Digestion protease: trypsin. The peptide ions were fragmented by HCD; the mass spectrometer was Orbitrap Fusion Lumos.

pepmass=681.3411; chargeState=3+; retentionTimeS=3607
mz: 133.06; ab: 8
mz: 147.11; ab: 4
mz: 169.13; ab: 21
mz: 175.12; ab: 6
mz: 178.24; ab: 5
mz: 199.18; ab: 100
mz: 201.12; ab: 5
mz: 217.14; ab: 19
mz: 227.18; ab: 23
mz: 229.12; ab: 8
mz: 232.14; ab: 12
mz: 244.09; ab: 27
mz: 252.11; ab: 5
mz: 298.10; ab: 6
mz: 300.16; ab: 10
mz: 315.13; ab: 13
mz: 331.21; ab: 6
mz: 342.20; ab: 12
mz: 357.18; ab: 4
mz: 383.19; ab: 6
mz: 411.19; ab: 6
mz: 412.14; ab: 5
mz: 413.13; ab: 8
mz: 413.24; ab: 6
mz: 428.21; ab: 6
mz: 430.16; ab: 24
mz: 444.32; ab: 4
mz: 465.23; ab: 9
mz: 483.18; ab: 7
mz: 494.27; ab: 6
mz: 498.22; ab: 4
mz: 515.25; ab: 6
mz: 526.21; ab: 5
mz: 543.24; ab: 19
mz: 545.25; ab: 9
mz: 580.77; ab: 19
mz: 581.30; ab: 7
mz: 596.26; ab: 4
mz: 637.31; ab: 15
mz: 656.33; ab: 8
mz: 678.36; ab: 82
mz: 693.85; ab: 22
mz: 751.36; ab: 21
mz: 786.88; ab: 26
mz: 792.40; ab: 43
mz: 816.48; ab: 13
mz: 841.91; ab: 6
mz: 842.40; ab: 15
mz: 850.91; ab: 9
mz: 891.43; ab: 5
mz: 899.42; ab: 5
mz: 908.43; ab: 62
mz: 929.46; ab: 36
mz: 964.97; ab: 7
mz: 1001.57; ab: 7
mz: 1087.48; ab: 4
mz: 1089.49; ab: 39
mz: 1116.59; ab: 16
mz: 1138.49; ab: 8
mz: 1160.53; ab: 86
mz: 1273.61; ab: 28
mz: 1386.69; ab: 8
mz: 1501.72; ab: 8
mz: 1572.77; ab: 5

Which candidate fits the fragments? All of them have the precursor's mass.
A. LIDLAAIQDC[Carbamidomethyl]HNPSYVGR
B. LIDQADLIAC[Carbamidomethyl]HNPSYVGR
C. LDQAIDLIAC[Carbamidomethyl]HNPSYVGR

The answer is LIDQADLIAC[Carbamidomethyl]HNPSYVGR, option B. The matched b and y ions number 16 for A, 27 for B and 24 for C.

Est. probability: 99%
Assignments: {"y1": 175.12, "y2": 232.14, "y3": 331.21, "y4": 494.27, "y5": 581.30, "y6": 678.36, "y7": 792.40, "y8": 929.46, "y8^2": 465.23, "y9": 1089.49, "y9^2": 545.25, "y10": 1160.53, "y10^2": 580.77, "y11": 1273.61, "y11^2": 637.31, "y12": 1386.69, "y12^2": 693.85, "y13": 1501.72, "y13^2": 751.36, "y14": 1572.77, "y14^2": 786.88, "y15^2": 850.91, "y16^2": 908.43, "y17^2": 964.97, "b2": 227.18, "b3": 342.20, "b6": 656.33, "y15-H2O^2": 841.91, "y15-NH3^2": 842.40, "y16-H2O^2": 899.42, "a2": 199.18, "internal-ID-CO": 201.12, "internal-ID": 229.12, "internal-DQ": 244.09, "internal-HN": 252.11, "internal-C[Carbamidomethyl]H": 298.10, "internal-ADL": 300.16, "internal-DQA": 315.13, "internal-IDQ": 357.18, "internal-C[Carbamidomethyl]HN": 412.14, "internal-ADLI": 413.24, "internal-IDQA": 428.21, "internal-DQAD": 430.16, "internal-AC[Carbamidomethyl]HN": 483.18}